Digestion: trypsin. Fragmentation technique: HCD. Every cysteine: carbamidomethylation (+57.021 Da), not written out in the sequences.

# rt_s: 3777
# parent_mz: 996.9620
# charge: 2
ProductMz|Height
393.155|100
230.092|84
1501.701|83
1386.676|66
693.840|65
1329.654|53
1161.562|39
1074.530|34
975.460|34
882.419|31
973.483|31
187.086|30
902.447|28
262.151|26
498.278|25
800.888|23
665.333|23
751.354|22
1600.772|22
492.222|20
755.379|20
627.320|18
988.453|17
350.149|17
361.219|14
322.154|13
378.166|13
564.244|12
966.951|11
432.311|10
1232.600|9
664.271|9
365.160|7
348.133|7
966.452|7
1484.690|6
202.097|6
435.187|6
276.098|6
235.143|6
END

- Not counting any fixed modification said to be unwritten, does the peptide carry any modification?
  Yes, it is modified: carbamylation on the N-terminus.

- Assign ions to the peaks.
  202.097 (a1), 230.092 (b1), 262.151 (y2), 361.219 (y3), 365.160 (a2), 378.166 (internal-YVD), 393.155 (b2), 435.187 (internal-YVDG), 492.222 (b3), 498.278 (y4), 627.320 (y5), 664.271 (b5), 665.333 (y12(2+)), 693.840 (y13(2+)), 751.354 (y14(2+)), 755.379 (y6), 800.888 (y15(2+)), 882.419 (y16(2+)), 902.447 (y7), 973.483 (y8), 988.453 (prec-NH3(2+)), 1074.530 (y9), 1161.562 (y10), 1232.600 (y11), 1329.654 (y12), 1386.676 (y13), 1501.701 (y14), 1600.772 (y15)

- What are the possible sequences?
  [+43.0058]-WYVDGPASTAFQEHVSR (very high, 99%)